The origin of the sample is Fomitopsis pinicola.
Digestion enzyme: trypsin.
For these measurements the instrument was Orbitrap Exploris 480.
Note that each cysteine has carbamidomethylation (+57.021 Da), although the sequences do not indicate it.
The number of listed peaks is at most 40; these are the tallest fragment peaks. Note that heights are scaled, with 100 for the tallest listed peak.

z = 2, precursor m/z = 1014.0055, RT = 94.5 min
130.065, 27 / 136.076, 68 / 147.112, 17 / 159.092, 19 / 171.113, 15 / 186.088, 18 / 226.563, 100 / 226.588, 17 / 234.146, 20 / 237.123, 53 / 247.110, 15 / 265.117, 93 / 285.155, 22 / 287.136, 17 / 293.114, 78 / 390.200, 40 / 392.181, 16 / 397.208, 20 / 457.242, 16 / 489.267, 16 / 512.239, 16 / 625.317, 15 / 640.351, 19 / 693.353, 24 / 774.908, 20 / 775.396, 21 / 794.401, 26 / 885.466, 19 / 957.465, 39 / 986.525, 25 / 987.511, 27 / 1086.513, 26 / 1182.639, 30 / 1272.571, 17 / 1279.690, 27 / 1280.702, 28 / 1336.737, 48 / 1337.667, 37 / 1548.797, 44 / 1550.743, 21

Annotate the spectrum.
147.11  y1
234.15  y2
397.21  y3
512.24  y4
625.32  y5
885.47  y7
986.53  y8
1182.64  y10
1279.69  y11
640.35  y11²⁺
1336.74  y12
1548.80  y14
774.91  y14²⁺
293.11  b2
392.18  b3
265.12  a2
489.27  int. FLLD
136.08  Y immonium
1280.70  y11 13C

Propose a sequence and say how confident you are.
EYVSPDGPPVTFLLDYSK
Certainty: 0.99
Competing matches: none